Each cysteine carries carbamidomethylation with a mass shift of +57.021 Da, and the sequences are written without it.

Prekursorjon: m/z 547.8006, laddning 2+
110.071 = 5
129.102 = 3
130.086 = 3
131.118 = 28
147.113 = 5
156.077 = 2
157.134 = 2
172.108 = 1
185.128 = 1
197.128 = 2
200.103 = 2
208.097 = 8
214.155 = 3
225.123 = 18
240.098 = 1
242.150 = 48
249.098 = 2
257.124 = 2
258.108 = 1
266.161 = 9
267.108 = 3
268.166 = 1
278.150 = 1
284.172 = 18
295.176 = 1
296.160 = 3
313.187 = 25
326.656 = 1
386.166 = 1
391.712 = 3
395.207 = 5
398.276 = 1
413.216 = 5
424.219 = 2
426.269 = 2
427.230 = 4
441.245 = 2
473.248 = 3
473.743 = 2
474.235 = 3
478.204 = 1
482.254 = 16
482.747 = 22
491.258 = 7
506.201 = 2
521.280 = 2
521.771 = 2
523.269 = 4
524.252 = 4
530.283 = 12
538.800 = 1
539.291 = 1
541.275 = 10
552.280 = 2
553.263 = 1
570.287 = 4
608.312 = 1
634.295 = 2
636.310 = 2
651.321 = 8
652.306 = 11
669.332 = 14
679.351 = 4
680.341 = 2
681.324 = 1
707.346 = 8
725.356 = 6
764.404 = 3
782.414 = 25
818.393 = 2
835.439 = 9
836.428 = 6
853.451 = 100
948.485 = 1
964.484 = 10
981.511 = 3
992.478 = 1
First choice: LQALQQEHK - 0.99
Chemical formula: C47H79N15O15; Organism: Homo sapiens
Peak annotations: imm. H at 110.07 | y1-H2O+ at 129.10 | y1-NH3+ at 130.09 | y1+ at 147.11 | internal AL-CO at 157.13 | internal QA-CO at 172.11 | internal AL at 185.13 | internal QA at 200.10 | a2+ at 214.16 | b2-NH3+ at 225.12 | internal QE-H2O at 240.10 | b2+ at 242.15 | internal EH-H2O at 249.10 | internal QQ at 257.12 | internal QE at 258.11 | y2-H2O+ at 266.16 | internal EH at 267.11 | y2+ at 284.17 | b3-H2O+ at 295.18 | b3-NH3+ at 296.16 | b3+ at 313.19 | y5-NH3++ at 326.66 | internal QQE at 386.17 | y6++ at 391.71 | y3-H2O+ at 395.21 | a4+ at 398.28 | y3+ at 413.22 | b4+ at 426.27 | y7++ at 427.23 | internal QALQ at 441.25 | y8-H2O++ at 482.25 | y8-NH3++ at 482.75 | y8++ at 491.26 | precursor-H2O++ at 538.80 | precursor-NH3++ at 539.29 | y4+ at 541.28 | y5-H2O+ at 651.32 | y5-NH3+ at 652.31 | y5+ at 669.33 | y6-H2O+ at 764.40 | y6+ at 782.41 | y7-H2O+ at 835.44 | y7-NH3+ at 836.43 | y7+ at 853.45 | b8+ at 948.49 | y8-NH3+ at 964.48 | y8+ at 981.51

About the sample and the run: This one is from Homo sapiens. Fragmentation | HCD.